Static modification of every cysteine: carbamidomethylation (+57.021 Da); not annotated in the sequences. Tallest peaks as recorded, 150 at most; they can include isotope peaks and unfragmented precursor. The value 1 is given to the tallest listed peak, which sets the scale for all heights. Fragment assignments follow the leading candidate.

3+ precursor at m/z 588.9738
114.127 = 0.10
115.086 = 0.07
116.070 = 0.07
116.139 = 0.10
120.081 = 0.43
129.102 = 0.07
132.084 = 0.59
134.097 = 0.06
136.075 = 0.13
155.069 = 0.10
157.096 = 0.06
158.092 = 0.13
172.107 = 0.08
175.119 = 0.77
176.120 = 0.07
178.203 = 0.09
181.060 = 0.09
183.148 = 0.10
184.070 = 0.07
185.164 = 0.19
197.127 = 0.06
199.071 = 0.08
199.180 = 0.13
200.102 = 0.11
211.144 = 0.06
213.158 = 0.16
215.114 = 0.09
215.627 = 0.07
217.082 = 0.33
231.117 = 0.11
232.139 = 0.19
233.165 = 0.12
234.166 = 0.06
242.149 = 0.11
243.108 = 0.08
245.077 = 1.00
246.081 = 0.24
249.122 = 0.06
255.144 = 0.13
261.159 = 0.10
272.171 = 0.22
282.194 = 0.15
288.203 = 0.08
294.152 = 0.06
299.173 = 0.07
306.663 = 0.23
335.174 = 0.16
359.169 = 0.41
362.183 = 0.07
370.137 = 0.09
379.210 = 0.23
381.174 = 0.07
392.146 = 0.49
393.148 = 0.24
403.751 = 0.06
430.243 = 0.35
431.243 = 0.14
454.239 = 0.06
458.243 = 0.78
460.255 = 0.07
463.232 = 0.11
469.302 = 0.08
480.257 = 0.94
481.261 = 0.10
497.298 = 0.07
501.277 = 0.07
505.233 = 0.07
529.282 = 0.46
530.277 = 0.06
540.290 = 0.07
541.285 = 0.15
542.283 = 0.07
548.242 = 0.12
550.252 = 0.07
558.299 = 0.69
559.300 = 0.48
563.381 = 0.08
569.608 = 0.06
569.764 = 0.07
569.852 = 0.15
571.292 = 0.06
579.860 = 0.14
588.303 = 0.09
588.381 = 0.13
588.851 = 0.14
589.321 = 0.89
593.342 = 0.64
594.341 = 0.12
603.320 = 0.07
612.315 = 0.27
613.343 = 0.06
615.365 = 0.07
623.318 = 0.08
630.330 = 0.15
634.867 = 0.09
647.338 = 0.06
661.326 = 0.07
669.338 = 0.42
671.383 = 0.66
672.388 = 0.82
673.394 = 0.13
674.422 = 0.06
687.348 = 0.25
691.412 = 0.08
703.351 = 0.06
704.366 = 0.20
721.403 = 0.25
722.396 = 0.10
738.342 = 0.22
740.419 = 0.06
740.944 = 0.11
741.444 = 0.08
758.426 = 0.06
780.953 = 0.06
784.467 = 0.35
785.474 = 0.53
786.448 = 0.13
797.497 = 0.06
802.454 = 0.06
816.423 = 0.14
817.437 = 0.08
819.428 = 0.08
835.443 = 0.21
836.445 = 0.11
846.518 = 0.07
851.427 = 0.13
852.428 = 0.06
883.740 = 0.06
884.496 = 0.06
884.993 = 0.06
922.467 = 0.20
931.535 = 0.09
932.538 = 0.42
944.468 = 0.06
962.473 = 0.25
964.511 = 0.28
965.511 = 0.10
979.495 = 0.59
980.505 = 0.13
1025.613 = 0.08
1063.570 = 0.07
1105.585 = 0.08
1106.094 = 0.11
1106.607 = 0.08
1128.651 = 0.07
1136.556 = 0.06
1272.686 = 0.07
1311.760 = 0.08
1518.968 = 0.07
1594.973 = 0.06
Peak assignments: imm(F) (120.081) | internal-GV-CO (129.102) | a1 (132.084) | internal-GV (157.096) | y1-NH3 (158.092) | internal-AQ-CO (172.107) | y1 (175.119) | y1 13C (176.120) | internal-AQ (200.102) | y2-NH3 (215.114) | b2 (231.117) | y2 (232.139) | internal-QI (242.149) | internal-NQ (243.108) | internal-TF (249.122) | internal-AQV (299.173) | b3 (359.169) | y3-NH3 (362.183) | y3 (379.210) | b4 (458.243) | y4-NH3 (463.232) | y4 (480.257) | y4 13C (481.261) | b5 (529.282) | y5 (593.342) | y5 13C (594.341) | b6-H2O (612.315) | b6 (630.330) | b7-H2O (669.338) | b7 (687.348) | y6-NH3 (704.366) | y6 (721.403) | y7-H2O (817.437) | y7 (835.443) | y7 13C (836.445) | y8 (922.467) | y9-NH3 (962.473) | y9 (979.495) | y9 13C (980.505)
Peptide candidates: {"(me2)-MAQVATGVGSNQITFGR": "90%"}
Chemical formula: C75H125N23O24S
Calculated mass: 1763.8989 Da
Precursor error: +0.4 ppm
Protein: Epsin-2 (Epn2, Q8CHU3)
Species: Mus musculus
Observed mass: 1763.900 Da
Residues the ladder does not order: M1-A2

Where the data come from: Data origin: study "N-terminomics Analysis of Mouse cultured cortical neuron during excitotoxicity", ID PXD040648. Organism(s): Mus musculus. The study asks which neuronal proteins are proteolytically processed during glutamate-induced excitotoxicity, using N-terminomics (TAILS) on cultured mouse cortical neurons. Untreated neurons and neurons treated with 100 µM glutamate, with or without 20 µM calpeptin, for 30 or 240 min were differentially dimethyl-labelled and combined 1:1, in three biological replicates. These runs appear to be fractions of a calpeptin plus glutamate, 240 min, replicate 3 mix. Sample details: strain: C57BL/6; material: primary cortical neurons (embryonic, 7 days in vitro); medium: neurobasal medium with B27; extract: N-terminal peptide enrichment (TAILS); fraction: fraction 1. Enzymatic digestion was performed using trypsin. The measurements used LTQ Orbitrap as the mass spectrometer and HCD for fragmentation.